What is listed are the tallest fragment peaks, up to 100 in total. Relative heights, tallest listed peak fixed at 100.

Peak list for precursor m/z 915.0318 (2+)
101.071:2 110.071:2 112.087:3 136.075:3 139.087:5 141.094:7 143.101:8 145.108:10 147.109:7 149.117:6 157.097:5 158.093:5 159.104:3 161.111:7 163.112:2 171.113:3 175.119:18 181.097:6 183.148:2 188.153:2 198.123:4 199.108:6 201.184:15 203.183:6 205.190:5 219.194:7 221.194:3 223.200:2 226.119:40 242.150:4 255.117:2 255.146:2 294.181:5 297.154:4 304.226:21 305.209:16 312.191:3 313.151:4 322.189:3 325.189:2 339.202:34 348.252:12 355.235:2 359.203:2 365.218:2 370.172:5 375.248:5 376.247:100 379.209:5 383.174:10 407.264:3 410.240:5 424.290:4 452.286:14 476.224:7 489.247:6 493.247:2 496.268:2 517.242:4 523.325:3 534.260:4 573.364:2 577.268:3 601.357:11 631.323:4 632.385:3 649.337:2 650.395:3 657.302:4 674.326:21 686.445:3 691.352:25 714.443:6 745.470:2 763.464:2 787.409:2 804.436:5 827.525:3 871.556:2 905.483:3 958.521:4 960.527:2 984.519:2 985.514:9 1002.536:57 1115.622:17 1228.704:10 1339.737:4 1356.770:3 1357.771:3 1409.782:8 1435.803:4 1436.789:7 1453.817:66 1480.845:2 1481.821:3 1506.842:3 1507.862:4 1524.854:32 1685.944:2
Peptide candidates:
1) [iTRAQ8plex]-APQILPTIPTNGFR	confident, 99%
Elemental formula: C77[13C]7H137N22[15N]O22
Calculated mass: 1828.0514 Da
Intensity explained: 67%
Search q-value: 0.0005
Source protein: Nucleoprotein TPR/MLP1 domain-containing protein (PHATRDRAFT_35556, B7FZR5)
Species: Phaeodactylum tricornutum
Precursor neutral mass: 1828.049 Da
Residues the ladder does not order: P9-T10
Assignments: b1 376.247 | y13 1453.817 | y9 1002.536 | int PQ 226.119 | int PQI 339.202 | y6 691.352 | y6-17 674.326 | y1 175.119 | y10 1115.622 | int PQIL 452.286 | a1 348.252 | b3 601.357 | y11 1228.704 | y9-17 985.514 | y4-17 476.224 | y13-17 1436.789 | b4 714.443 | int PT-18 181.097 | int PT 199.108 | y1-17 158.093 | y7 804.436 | int LPT-18 294.181 | y3 379.209 | int PTNG 370.172 | int PTN 313.151 | b12 1507.862 | y13-18 1435.803 | int PTNGF 517.242 | y12-17 1339.737 | int PQ-28 198.123 | int QI 242.150 | int LPT 312.191 | y12 isotope 1357.771 | y5-17 577.268 | int PT-28 171.113 | imm R-17 112.087 | y2 322.189 | y12 1356.770 | a4 686.445 | y8 905.483 | b5 827.525 | imm Q 101.071 | y4 493.247 | a3 573.364 | int QIL 355.235 | y9-18 984.519 | y7-17 787.409

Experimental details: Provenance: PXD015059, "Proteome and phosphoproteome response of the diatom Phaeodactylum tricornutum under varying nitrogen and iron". Sample from Phaeodactylum tricornutum. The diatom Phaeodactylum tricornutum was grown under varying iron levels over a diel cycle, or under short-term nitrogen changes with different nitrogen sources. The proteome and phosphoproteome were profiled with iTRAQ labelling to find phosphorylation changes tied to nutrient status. Experimental condition: material: cells. The digest was prepared with trypsin. The experiment used LTQ Orbitrap Velos as its mass spectrometer.